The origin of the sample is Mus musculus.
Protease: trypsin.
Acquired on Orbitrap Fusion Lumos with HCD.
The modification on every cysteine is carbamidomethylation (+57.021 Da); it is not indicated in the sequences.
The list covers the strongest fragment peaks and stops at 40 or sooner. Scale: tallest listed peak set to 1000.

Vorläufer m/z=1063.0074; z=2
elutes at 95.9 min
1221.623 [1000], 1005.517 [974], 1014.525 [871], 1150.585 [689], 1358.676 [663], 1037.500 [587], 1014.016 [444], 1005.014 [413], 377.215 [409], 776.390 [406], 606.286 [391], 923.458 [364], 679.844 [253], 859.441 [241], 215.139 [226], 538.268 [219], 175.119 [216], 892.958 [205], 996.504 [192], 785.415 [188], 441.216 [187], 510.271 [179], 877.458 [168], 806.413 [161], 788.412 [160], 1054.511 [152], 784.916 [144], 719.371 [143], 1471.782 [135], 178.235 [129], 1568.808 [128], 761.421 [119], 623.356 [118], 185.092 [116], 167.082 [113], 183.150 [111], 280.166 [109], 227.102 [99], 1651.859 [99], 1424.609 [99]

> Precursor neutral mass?
Neutral mass: 2124.000 Da; formula: (m/z − 1.00728) × 2.

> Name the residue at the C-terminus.
R, that is, arginine.

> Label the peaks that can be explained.
y1 175.119 | y3 377.215 | y6 606.286 | y7 719.371 | y8 776.390 | y9 923.458 | y10 1037.500 | y11 1150.585 | y12 1221.623 | y13 1358.676 | y13^2 679.844 | y15 1568.808 | y15^2 784.916 | y17-H3PO4^2 892.958 | b7-H3PO4 806.413 | b8-H3PO4 877.458 | a2 215.139 | parent-H3PO4^2 1014.016 | y15^2 13C 785.415 | parent-H3PO4^2 13C 1014.525

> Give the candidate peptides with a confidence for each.
ELFS[Phospho]PLHALNFGIGGDTTR (confident)